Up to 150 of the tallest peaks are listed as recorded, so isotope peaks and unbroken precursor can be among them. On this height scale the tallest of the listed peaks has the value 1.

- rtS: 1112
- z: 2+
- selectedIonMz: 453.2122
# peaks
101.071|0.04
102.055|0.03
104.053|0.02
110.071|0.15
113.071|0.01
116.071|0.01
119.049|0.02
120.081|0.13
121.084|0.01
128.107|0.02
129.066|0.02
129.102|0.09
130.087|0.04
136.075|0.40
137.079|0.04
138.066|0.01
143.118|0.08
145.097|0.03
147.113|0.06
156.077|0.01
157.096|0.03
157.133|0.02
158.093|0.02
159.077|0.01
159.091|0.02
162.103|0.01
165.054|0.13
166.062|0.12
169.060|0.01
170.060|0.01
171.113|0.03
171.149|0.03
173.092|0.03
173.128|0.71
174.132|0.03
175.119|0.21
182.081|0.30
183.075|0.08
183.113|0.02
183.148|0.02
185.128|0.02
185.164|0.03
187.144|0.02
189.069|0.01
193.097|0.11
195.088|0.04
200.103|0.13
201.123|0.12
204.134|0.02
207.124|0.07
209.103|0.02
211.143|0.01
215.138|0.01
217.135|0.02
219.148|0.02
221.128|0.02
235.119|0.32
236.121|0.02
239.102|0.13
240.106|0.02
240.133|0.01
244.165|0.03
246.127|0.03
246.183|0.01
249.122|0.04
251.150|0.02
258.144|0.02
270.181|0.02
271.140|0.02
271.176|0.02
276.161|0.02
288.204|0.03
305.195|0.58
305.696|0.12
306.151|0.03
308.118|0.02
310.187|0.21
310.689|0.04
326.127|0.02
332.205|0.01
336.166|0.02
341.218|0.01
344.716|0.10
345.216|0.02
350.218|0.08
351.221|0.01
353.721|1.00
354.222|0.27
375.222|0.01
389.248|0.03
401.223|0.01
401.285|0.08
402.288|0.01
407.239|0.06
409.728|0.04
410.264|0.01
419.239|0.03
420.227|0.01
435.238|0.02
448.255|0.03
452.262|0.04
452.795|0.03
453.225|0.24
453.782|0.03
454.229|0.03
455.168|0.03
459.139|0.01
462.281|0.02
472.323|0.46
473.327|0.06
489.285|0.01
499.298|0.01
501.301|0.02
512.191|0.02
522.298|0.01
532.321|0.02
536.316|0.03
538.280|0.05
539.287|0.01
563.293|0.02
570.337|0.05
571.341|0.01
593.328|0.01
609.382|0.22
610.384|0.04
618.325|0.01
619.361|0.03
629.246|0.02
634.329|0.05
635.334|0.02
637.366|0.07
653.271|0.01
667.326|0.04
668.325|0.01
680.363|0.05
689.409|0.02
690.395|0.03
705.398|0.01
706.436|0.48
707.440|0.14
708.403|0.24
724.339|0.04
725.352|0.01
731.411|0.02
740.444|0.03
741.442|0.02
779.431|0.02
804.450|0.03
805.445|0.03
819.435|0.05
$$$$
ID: VLHGMEGY [0.60]
Precursor neutral mass: 904.410 Da
Fragment ions: 102.055 Imm-E | 104.053 Imm-M | 110.071 Imm-H | 136.075 Imm-Y | 137.079 Imm-Y iso1 | 182.081 y1 | 185.164 a2 | 239.102 y2 | 240.106 y2 iso1 | 332.205 b3-H2O | 350.218 b3 | 351.221 b3 iso1 | 407.239 b4 | 538.280 b5 | 539.287 b5 iso1 | 667.326 b6 | 668.325 b6 iso1 | 724.339 b7

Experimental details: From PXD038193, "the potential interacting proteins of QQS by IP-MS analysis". Source species: Arabidopsis thaliana. Conditions of this sample: material: anthers; time: flower stage 12-15; genotype: wild type; extract: anti-FLAG immunoprecipitation. Enzymatic digestion was performed using trypsin. Spectra from LTQ, fragmentation method HCD.